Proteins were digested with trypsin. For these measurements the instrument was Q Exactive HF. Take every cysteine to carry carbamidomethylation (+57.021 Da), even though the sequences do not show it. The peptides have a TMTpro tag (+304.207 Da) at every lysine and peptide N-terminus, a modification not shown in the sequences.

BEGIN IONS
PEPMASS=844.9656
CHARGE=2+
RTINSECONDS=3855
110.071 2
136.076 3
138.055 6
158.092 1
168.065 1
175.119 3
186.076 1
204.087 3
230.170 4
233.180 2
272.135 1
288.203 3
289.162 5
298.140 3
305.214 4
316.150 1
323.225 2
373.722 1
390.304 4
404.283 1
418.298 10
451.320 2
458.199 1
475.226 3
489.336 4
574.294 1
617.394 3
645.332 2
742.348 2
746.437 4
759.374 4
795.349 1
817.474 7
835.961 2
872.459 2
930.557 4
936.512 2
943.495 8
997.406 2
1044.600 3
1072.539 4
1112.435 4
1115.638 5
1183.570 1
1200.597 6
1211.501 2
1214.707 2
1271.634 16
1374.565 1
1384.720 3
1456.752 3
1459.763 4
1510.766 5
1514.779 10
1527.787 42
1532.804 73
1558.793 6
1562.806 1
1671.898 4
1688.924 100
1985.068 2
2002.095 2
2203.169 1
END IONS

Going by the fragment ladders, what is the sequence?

The precursor at m/z 844.9656 with charge 2+ has a neutral mass of 1687.917 Da.

y series (read from the C-terminus; start 19.018, water plus a proton):
y1 175.119: +156.101 = R
y? 289.162: +114.043 = possibly N, or G + G
y? 475.226: +186.064 = a mass that would fit W, or A + D, or E + G
y? 574.294: +99.068 = V
y? 645.332: +71.038 = A
y? 759.374: +114.042 = N
y? 872.459: +113.085 = L/I
y? 943.495: +71.036 = A
y? 1072.539: +129.044 = E
y? 1200.597: +128.058 = Q
y? 1271.634: +71.037 = A
From the last y ion to the whole peptide (MH+): 417.29 = L/I with the terminal +304.21

b ions, from the N-terminus, starting at a proton (1.007):
b1 418.298: +417.291 = L/I with the terminal +304.21
b2 489.336: +71.038 = A
b3 617.394: +128.058 = Q
b4 746.437: +129.043 = E
b5 817.474: +71.037 = A
b6 930.557: +113.083 = L/I
b7 1044.600: +114.043 = N
b8 1115.638: +71.038 = A
b9 1214.707: +99.069 = V

These steps get as far as LAQEALNAV{186.064}{114.043}R, leaving the gaps open. L = Leu or Ile.

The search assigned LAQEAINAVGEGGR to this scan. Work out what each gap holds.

GE accounts for the 186.064 gap (calc. 186.064).
GG accounts for the 114.043 gap (calc. 114.043).
Peptide mass: 1687.918 Da (calculated).

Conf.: firm, 99%
Labelled peaks: 175.119 y1, 289.162 y3, 475.226 y5, 574.294 y6, 645.332 y7, 759.374 y8, 872.459 y9, 943.495 y10, 1072.539 y11, 1200.597 y12, 1271.634 y13, 418.298 b1, 489.336 b2, 617.394 b3, 746.437 b4, 817.474 b5, 930.557 b6, 1044.600 b7, 1115.638 b8, 1214.707 b9, 158.092 y1-NH3, 272.135 y3-NH3, 458.199 y5-NH3, 742.348 y8-NH3, 1183.570 y12-NH3, 390.304 a1, 835.961 precursor-H2O++, 1688.924 precursor, 305.214 cleaved tag